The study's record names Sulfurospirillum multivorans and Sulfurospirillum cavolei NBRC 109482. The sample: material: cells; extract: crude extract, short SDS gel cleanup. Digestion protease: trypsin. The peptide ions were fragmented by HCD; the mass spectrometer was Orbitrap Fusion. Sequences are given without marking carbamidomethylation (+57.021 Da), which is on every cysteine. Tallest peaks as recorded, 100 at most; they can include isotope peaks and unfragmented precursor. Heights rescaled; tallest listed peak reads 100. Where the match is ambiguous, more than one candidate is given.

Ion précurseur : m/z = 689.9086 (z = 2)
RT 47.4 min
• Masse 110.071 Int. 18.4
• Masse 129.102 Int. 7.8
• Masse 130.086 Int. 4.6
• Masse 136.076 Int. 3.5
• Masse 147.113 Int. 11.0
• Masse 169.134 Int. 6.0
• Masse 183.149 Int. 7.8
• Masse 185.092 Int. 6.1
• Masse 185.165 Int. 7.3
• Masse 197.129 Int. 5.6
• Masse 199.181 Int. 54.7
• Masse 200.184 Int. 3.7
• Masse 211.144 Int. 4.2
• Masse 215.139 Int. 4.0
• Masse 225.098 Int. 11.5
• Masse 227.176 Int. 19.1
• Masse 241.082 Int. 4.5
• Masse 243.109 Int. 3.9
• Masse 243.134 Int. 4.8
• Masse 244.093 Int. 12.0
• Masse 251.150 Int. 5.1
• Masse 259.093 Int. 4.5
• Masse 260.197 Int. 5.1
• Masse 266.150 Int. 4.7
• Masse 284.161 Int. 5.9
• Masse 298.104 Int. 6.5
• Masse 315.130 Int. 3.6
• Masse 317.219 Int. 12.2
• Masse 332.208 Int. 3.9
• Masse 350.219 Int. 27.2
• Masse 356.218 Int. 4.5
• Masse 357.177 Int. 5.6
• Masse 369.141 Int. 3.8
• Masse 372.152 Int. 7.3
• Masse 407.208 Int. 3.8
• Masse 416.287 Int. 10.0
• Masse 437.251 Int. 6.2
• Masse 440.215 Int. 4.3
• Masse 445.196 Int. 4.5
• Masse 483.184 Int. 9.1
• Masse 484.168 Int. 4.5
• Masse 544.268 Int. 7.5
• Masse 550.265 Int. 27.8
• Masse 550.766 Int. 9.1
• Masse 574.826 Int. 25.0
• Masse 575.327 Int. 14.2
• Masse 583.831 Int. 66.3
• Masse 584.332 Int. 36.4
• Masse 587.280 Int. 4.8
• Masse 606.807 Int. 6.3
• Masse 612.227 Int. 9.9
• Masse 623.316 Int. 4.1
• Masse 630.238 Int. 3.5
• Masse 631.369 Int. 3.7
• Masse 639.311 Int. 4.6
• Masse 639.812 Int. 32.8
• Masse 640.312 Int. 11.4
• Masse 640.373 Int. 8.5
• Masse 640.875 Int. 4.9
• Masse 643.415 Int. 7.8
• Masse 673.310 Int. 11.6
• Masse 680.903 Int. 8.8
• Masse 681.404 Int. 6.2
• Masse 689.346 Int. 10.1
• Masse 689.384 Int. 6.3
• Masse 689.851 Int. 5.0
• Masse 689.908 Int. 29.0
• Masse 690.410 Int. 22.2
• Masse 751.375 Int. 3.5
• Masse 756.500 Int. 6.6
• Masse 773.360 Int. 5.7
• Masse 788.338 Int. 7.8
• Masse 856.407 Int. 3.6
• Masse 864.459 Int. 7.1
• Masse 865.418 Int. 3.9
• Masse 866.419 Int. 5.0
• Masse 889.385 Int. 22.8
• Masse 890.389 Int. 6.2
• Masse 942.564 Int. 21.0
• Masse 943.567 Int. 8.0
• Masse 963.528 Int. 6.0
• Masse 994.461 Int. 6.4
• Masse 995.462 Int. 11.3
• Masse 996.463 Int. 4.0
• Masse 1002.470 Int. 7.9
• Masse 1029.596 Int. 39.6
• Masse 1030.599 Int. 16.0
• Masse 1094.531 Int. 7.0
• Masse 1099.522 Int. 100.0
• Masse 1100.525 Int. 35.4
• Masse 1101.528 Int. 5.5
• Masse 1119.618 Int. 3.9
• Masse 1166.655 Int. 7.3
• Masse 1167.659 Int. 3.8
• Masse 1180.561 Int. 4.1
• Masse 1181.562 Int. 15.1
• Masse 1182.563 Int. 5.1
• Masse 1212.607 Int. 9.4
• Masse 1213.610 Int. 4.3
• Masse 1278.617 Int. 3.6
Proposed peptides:
  VLHSGEIGAVVGLK [0.99]
Mods: none; Calculated mass: 1377.7980 Da; Error: +3.4 ppm; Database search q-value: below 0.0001; Protein match: Elongation factor G (fusA, A0AA86AJA1); Measured neutral mass: 1377.803 Da; Stretches of unproven order: G5-E6, G8-A9
Marked peaks:
110.071,imm. H
129.102,y1-H2O+
130.086,y1-NH3+
147.113,y1+
185.165,a2+
260.197,y2+
317.219,y3+
332.208,b3-H2O+
350.219,b3+
357.177,internal GEIG
416.287,y4+
437.251,b4+
574.826,y12-H2O++
575.327,y12-H2O++ isotope
583.831,y12++
584.332,y12++ isotope
623.316,b6+
631.369,y13-H2O++
640.373,y13++
640.875,y13++ isotope
643.415,y7+
680.903,precursor-H2O++
681.404,precursor-H2O++ isotope
689.908,precursor++
690.410,precursor++ isotope
756.500,y8+
864.459,b9+
942.564,y10+
943.567,y10+ isotope
963.528,b10+
1029.596,y11+
1030.599,y11+ isotope
1119.618,b12+
1166.655,y12+
1167.659,y12+ isotope